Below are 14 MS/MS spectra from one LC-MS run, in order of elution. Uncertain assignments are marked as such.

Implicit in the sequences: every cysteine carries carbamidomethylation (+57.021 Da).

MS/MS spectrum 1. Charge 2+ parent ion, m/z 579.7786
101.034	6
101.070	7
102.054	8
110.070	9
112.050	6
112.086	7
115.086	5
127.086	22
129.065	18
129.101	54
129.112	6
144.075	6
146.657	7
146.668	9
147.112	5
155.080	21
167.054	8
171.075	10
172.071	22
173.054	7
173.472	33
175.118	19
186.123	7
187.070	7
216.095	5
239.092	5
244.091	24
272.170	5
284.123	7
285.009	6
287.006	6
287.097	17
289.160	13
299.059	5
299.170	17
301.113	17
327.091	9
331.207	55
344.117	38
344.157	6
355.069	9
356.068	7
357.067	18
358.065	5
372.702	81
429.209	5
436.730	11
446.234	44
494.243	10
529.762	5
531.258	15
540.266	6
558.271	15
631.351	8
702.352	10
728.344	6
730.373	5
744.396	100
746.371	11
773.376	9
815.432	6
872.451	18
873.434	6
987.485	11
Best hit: QDAAGKDSPNR
Estimated probability: 90%
Explained intensity: 9% | Cleavages seen: 4 of 10 | Source protein: Signal-induced proliferation-associated 1-like protein 3 (SIPA1L3, O60292) | Position in protein: 1247-1257
Fragment assignments:
101.034	6	n/a
101.070	7	a1
102.054	8	n/a
110.070	9	n/a
112.050	6	n/a
112.086	7	imm. R-17
115.086	5	n/a
127.086	22	n/a
129.065	18	n/a
129.101	54	n/a
129.112	6	imm. R
144.075	6	n/a
146.657	7	n/a
146.668	9	n/a
147.112	5	n/a
155.080	21	n/a
167.054	8	n/a
171.075	10	n/a
172.071	22	n/a
173.054	7	n/a
173.472	33	n/a
175.118	19	y1
186.123	7	n/a
187.070	7	n/a
216.095	5	a2
239.092	5	n/a
244.091	24	b2
272.170	5	n/a
284.123	7	n/a
285.009	6	n/a
287.006	6	n/a
287.097	17	n/a
289.160	13	y2
299.059	5	n/a
299.170	17	n/a
301.113	17	n/a
327.091	9	n/a
331.207	55	n/a
344.117	38	n/a
344.157	6	n/a
355.069	9	n/a
356.068	7	n/a
357.067	18	n/a
358.065	5	n/a
372.702	81	n/a
429.209	5	n/a
436.730	11	n/a
446.234	44	n/a
494.243	10	n/a
529.762	5	n/a
531.258	15	n/a
540.266	6	n/a
558.271	15	n/a
631.351	8	n/a
702.352	10	n/a
728.344	6	n/a
730.373	5	n/a
744.396	100	n/a
746.371	11	n/a
773.376	9	y7
815.432	6	n/a
872.451	18	n/a
873.434	6	n/a
987.485	11	n/a

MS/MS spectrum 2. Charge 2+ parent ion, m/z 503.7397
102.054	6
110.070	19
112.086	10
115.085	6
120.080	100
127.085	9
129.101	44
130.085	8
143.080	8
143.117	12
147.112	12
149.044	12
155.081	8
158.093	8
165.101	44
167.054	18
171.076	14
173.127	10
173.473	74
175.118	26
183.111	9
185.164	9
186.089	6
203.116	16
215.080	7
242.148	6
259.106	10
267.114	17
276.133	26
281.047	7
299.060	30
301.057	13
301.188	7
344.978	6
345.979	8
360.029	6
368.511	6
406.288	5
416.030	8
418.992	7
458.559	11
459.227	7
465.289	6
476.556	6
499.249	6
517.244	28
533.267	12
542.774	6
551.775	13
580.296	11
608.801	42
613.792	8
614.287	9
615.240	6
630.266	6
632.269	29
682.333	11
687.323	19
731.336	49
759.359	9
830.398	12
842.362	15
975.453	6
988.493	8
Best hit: FQVDNNNR
Estimated probability: 80%
Runners-up: anything else 20%
Fragment assignments:
102.054	6	n/a
110.070	19	n/a
112.086	10	imm. R-17
115.085	6	n/a
120.080	100	imm. F
127.085	9	n/a
129.101	44	n/a
130.085	8	n/a
143.080	8	n/a
143.117	12	n/a
147.112	12	n/a
149.044	12	n/a
155.081	8	n/a
158.093	8	y1-17
165.101	44	n/a
167.054	18	n/a
171.076	14	n/a
173.127	10	n/a
173.473	74	n/a
175.118	26	y1
183.111	9	n/a
185.164	9	n/a
186.089	6	n/a
203.116	16	n/a
215.080	7	n/a
242.148	6	n/a
259.106	10	b2-17
267.114	17	n/a
276.133	26	b2
281.047	7	n/a
299.060	30	n/a
301.057	13	n/a
301.188	7	n/a
344.978	6	n/a
345.979	8	n/a
360.029	6	n/a
368.511	6	n/a
406.288	5	n/a
416.030	8	n/a
418.992	7	n/a
458.559	11	n/a
459.227	7	n/a
465.289	6	n/a
476.556	6	n/a
499.249	6	n/a
517.244	28	y4
533.267	12	n/a
542.774	6	n/a
551.775	13	n/a
580.296	11	n/a
608.801	42	n/a
613.792	8	n/a
614.287	9	n/a
615.240	6	y5-17
630.266	6	n/a
632.269	29	y5
682.333	11	n/a
687.323	19	n/a
731.336	49	y6
759.359	9	n/a
830.398	12	n/a
842.362	15	y7-17
975.453	6	n/a
988.493	8	n/a

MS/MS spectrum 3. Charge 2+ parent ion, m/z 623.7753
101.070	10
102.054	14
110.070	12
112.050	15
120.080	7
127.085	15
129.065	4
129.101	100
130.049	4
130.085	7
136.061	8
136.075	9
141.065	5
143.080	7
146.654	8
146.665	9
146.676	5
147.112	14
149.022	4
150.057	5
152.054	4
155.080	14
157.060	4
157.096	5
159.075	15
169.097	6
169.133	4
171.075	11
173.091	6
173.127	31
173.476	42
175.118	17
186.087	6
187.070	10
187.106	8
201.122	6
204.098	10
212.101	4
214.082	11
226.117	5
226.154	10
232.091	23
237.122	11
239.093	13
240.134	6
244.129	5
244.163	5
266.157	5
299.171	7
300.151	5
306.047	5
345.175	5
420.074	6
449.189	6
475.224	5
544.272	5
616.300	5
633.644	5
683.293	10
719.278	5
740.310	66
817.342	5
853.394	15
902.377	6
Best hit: TSVGSSSSDEYK
Estimated probability: 50%
Runners-up: anything else 50%
Fragment assignments:
101.070	10	n/a
102.054	14	imm. E
110.070	12	n/a
112.050	15	n/a
120.080	7	n/a
127.085	15	n/a
129.065	4	n/a
129.101	100	y1-18
130.049	4	n/a
130.085	7	y1-17
136.061	8	n/a
136.075	9	imm. Y
141.065	5	n/a
143.080	7	n/a
146.654	8	n/a
146.665	9	n/a
146.676	5	n/a
147.112	14	y1
149.022	4	n/a
150.057	5	n/a
152.054	4	n/a
155.080	14	n/a
157.060	4	n/a
157.096	5	n/a
159.075	15	n/a
169.097	6	n/a
169.133	4	n/a
171.075	11	b2-18
173.091	6	n/a
173.127	31	n/a
173.476	42	n/a
175.118	17	n/a
186.087	6	n/a
187.070	10	n/a
187.106	8	n/a
201.122	6	n/a
204.098	10	n/a
212.101	4	n/a
214.082	11	n/a
226.117	5	n/a
226.154	10	n/a
232.091	23	n/a
237.122	11	n/a
239.093	13	n/a
240.134	6	n/a
244.129	5	n/a
244.163	5	n/a
266.157	5	n/a
299.171	7	n/a
300.151	5	n/a
306.047	5	n/a
345.175	5	b4
420.074	6	n/a
449.189	6	n/a
475.224	5	n/a
544.272	5	n/a
616.300	5	n/a
633.644	5	n/a
683.293	10	n/a
719.278	5	n/a
740.310	66	n/a
817.342	5	n/a
853.394	15	n/a
902.377	6	y8

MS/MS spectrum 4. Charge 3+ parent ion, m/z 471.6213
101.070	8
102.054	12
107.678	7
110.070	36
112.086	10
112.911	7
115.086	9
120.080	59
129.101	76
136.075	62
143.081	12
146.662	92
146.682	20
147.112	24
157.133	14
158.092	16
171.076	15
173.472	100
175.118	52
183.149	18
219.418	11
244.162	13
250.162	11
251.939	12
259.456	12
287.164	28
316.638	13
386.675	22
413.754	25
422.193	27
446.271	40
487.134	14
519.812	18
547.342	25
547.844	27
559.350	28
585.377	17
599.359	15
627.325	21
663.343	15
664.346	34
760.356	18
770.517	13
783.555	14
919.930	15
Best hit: YRPRAPIIAVTR
Estimated probability: 95%
Explained intensity: 29% | Cleavages seen: 6 of 11 | Source protein: Pyruvate kinase PKM (PKM, P14618) | Position in protein: 444-455
Fragment assignments:
101.070	8	n/a
102.054	12	n/a
107.678	7	n/a
110.070	36	n/a
112.086	10	imm. R-17
112.911	7	n/a
115.086	9	n/a
120.080	59	n/a
129.101	76	n/a
136.075	62	imm. Y
143.081	12	n/a
146.662	92	n/a
146.682	20	n/a
147.112	24	n/a
157.133	14	n/a
158.092	16	y1-17
171.076	15	n/a
173.472	100	n/a
175.118	52	y1
183.149	18	n/a
219.418	11	n/a
244.162	13	n/a
250.162	11	n/a
251.939	12	n/a
259.456	12	n/a
287.164	28	b4^2
316.638	13	n/a
386.675	22	n/a
413.754	25	n/a
422.193	27	n/a
446.271	40	y4
487.134	14	n/a
519.812	18	b9^2
547.342	25	y10^2
547.844	27	y10^2 iso1
559.350	28	y5
585.377	17	n/a
599.359	15	n/a
627.325	21	b5-17
663.343	15	n/a
664.346	34	n/a
760.356	18	n/a
770.517	13	n/a
783.555	14	n/a
919.930	15	n/a

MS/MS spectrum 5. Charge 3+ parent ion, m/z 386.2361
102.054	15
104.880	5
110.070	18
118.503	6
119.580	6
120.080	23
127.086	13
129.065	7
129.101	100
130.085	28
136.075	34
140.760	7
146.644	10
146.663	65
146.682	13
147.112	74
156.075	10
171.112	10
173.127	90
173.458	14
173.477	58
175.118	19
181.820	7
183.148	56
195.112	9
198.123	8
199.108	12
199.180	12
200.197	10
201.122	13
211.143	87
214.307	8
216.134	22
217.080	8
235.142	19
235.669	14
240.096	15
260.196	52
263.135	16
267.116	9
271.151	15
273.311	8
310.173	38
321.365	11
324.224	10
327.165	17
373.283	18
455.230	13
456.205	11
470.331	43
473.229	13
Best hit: SKEQLTPLIK
Estimated probability: 95%
Explained intensity: 36% | Cleavages seen: 6 of 9 | Source protein: Apolipoprotein A-II (APOA2, P02652) | Position in protein: 68-77
Fragment assignments:
102.054	15	imm. E
104.880	5	n/a
110.070	18	n/a
118.503	6	n/a
119.580	6	n/a
120.080	23	n/a
127.086	13	n/a
129.065	7	n/a
129.101	100	y1-18
130.085	28	y1-17
136.075	34	n/a
140.760	7	n/a
146.644	10	n/a
146.663	65	n/a
146.682	13	n/a
147.112	74	y1
156.075	10	n/a
171.112	10	n/a
173.127	90	n/a
173.458	14	n/a
173.477	58	n/a
175.118	19	n/a
181.820	7	n/a
183.148	56	n/a
195.112	9	n/a
198.123	8	b2-18
199.108	12	b2-17
199.180	12	n/a
200.197	10	n/a
201.122	13	n/a
211.143	87	n/a
214.307	8	n/a
216.134	22	b2
217.080	8	n/a
235.142	19	n/a
235.669	14	y4^2
240.096	15	n/a
260.196	52	y2
263.135	16	n/a
267.116	9	n/a
271.151	15	n/a
273.311	8	n/a
310.173	38	n/a
321.365	11	n/a
324.224	10	internal PLI
327.165	17	b3-18
373.283	18	y3
455.230	13	n/a
456.205	11	b4-17
470.331	43	y4
473.229	13	b4

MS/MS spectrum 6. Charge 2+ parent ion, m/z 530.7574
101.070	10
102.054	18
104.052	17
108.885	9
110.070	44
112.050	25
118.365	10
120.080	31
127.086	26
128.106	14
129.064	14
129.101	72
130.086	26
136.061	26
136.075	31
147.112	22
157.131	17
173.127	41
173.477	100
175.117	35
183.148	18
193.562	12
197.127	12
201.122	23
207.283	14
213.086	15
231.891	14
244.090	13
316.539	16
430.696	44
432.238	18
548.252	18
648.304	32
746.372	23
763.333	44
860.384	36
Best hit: VTPDTDWAR
Estimated probability: 90%
Explained intensity: 29% | Cleavages seen: 5 of 8 | Source protein: ATP-citrate synthase (ACLY, P53396) | Position in protein: 34-42
Fragment assignments:
101.070	10	n/a
102.054	18	n/a
104.052	17	n/a
108.885	9	n/a
110.070	44	n/a
112.050	25	n/a
118.365	10	n/a
120.080	31	n/a
127.086	26	n/a
128.106	14	n/a
129.064	14	n/a
129.101	72	n/a
130.086	26	n/a
136.061	26	n/a
136.075	31	n/a
147.112	22	n/a
157.131	17	n/a
173.127	41	a2
173.477	100	n/a
175.117	35	y1
183.148	18	n/a
193.562	12	n/a
197.127	12	n/a
201.122	23	b2
207.283	14	n/a
213.086	15	n/a
231.891	14	n/a
244.090	13	n/a
316.539	16	n/a
430.696	44	y7^2
432.238	18	y3
548.252	18	n/a
648.304	32	y5
746.372	23	n/a
763.333	44	y6
860.384	36	y7

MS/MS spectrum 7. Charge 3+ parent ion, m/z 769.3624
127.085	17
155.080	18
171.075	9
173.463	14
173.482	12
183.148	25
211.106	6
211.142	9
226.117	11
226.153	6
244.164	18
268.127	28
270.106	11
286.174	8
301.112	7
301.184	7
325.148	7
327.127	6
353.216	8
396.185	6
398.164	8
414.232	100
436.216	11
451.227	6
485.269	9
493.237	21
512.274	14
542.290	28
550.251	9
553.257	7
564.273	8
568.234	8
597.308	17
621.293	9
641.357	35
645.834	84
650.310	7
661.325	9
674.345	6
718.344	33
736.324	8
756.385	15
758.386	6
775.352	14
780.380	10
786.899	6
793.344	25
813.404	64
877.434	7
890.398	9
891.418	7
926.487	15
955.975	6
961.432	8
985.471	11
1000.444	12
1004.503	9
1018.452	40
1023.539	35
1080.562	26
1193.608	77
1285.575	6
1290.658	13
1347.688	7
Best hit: not identified

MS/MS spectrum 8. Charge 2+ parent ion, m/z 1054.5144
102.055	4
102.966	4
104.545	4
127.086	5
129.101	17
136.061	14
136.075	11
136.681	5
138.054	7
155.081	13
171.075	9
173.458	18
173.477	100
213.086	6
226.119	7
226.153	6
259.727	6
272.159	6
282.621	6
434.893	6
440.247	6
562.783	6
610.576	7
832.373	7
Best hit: no confident match

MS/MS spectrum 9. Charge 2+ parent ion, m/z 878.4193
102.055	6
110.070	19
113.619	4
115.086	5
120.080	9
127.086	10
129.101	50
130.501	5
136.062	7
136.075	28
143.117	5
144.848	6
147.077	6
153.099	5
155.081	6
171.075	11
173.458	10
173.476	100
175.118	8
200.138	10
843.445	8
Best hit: none found

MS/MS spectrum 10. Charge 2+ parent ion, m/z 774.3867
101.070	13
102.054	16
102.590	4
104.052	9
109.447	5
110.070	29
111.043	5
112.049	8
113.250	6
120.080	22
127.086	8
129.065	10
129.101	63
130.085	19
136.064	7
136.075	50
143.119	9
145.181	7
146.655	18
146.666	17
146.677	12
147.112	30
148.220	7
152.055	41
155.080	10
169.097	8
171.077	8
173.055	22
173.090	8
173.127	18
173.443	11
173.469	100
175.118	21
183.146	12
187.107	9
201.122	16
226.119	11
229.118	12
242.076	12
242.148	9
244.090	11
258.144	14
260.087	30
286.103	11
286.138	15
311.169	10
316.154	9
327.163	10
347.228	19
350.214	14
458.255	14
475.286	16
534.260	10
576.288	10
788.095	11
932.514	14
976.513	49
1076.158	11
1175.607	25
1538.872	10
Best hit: GDSIDQCALIQSIK
Estimated probability: 90%
Explained intensity: 27% | Cleavages seen: 7 of 13 | Source protein: Collagen alpha-3(VI) chain (COL6A3, P12111) | Position in protein: 2371-2384
Fragment assignments:
101.070	13	imm. Q
102.054	16	n/a
102.590	4	n/a
104.052	9	n/a
109.447	5	n/a
110.070	29	n/a
111.043	5	n/a
112.049	8	n/a
113.250	6	n/a
120.080	22	n/a
127.086	8	n/a
129.065	10	n/a
129.101	63	y1-18
130.085	19	y1-17
136.064	7	n/a
136.075	50	n/a
143.119	9	n/a
145.181	7	n/a
146.655	18	n/a
146.666	17	n/a
146.677	12	n/a
147.112	30	y1
148.220	7	n/a
152.055	41	n/a
155.080	10	n/a
169.097	8	n/a
171.077	8	n/a
173.055	22	b2
173.090	8	n/a
173.127	18	n/a
173.443	11	n/a
173.469	100	n/a
175.118	21	n/a
183.146	12	n/a
187.107	9	n/a
201.122	16	n/a
226.119	11	n/a
229.118	12	n/a
242.076	12	b3-18
242.148	9	n/a
244.090	11	n/a
258.144	14	n/a
260.087	30	b3
286.103	11	n/a
286.138	15	n/a
311.169	10	n/a
316.154	9	n/a
327.163	10	n/a
347.228	19	y3
350.214	14	n/a
458.255	14	y4-17
475.286	16	y4
534.260	10	n/a
576.288	10	n/a
788.095	11	n/a
932.514	14	y8
976.513	49	n/a
1076.158	11	n/a
1175.607	25	y10
1538.872	10	n/a

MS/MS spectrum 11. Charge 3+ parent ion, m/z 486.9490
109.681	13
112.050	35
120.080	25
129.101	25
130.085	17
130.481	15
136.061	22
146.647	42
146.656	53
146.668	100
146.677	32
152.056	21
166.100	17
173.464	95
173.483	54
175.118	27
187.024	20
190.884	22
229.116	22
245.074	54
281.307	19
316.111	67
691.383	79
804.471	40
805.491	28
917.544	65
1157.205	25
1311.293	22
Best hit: IDEAILITWTKR
Estimated probability: 90%
Explained intensity: 28% | Cleavages seen: 5 of 11 | Source protein: Hexokinase-1 (HK1, P19367) | Position in protein: 163-174
Fragment assignments:
109.681	13	n/a
112.050	35	n/a
120.080	25	n/a
129.101	25	n/a
130.085	17	n/a
130.481	15	n/a
136.061	22	n/a
146.647	42	n/a
146.656	53	n/a
146.668	100	n/a
146.677	32	n/a
152.056	21	n/a
166.100	17	n/a
173.464	95	n/a
173.483	54	n/a
175.118	27	y1
187.024	20	n/a
190.884	22	n/a
229.116	22	b2
245.074	54	n/a
281.307	19	n/a
316.111	67	internal DEA
691.383	79	y5
804.471	40	y6
805.491	28	n/a
917.544	65	y7
1157.205	25	n/a
1311.293	22	n/a

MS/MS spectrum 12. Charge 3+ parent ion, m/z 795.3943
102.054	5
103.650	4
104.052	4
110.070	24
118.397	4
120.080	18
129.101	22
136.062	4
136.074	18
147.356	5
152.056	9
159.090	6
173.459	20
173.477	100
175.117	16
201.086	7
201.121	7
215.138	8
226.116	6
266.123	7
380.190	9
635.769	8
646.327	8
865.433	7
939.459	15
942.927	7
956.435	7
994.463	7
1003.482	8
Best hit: unassigned

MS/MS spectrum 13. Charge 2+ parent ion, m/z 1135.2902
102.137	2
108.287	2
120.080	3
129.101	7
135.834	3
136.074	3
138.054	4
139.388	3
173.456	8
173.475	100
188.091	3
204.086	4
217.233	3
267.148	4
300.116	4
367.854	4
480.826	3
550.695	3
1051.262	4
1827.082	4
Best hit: no reliable match

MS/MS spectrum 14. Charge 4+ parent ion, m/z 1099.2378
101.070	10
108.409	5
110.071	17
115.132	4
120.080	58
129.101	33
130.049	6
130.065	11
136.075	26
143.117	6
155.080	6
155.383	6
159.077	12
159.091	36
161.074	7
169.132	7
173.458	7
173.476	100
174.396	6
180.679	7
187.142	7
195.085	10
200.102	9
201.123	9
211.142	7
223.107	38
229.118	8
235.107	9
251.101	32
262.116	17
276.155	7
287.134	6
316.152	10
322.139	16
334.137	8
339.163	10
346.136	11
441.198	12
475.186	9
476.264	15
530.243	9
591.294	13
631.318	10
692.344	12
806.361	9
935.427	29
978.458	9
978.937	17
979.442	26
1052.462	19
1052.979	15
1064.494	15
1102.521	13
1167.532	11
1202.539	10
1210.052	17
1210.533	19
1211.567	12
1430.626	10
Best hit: SYAQSQGWWTGEGEFNFSEVFSPVEDHLDCGAGKDSLEK
Estimated probability: 60%
Runners-up: anything else 40%
Fragment assignments:
101.070	10	imm. Q
108.409	5	n/a
110.071	17	imm. H
115.132	4	n/a
120.080	58	imm. F
129.101	33	y1-18
130.049	6	n/a
130.065	11	y2-17^2
136.075	26	imm. Y
143.117	6	n/a
155.080	6	n/a
155.383	6	n/a
159.077	12	n/a
159.091	36	imm. W
161.074	7	n/a
169.132	7	n/a
173.458	7	n/a
173.476	100	n/a
174.396	6	n/a
180.679	7	n/a
187.142	7	n/a
195.085	10	n/a
200.102	9	n/a
201.123	9	n/a
211.142	7	n/a
223.107	38	a2
229.118	8	n/a
235.107	9	n/a
251.101	32	b2
262.116	17	n/a
276.155	7	y2
287.134	6	internal AQS
316.152	10	n/a
322.139	16	b3
334.137	8	internal GEF
339.163	10	n/a
346.136	11	n/a
441.198	12	n/a
475.186	9	n/a
476.264	15	y4
530.243	9	n/a
591.294	13	y5
631.318	10	n/a
692.344	12	n/a
806.361	9	n/a
935.427	29	y17^2
978.458	9	n/a
978.937	17	y18^2
979.442	26	y18^2 iso1
1052.462	19	y19^2
1052.979	15	n/a
1064.494	15	y10
1102.521	13	n/a
1167.532	11	n/a
1202.539	10	n/a
1210.052	17	y22^2
1210.533	19	n/a
1211.567	12	n/a
1430.626	10	n/a

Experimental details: The origin of the sample is Homo sapiens. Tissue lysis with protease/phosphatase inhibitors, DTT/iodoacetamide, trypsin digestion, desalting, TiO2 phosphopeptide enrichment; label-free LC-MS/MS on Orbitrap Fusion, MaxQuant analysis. Conditions of this sample: material: brain, cerebellar vermis; hemisphere: left; extract: TiO2 phosphopeptide enrichment. Protein digestion was performed with trypsin. Instrument = Orbitrap Fusion; fragmentation = HCD.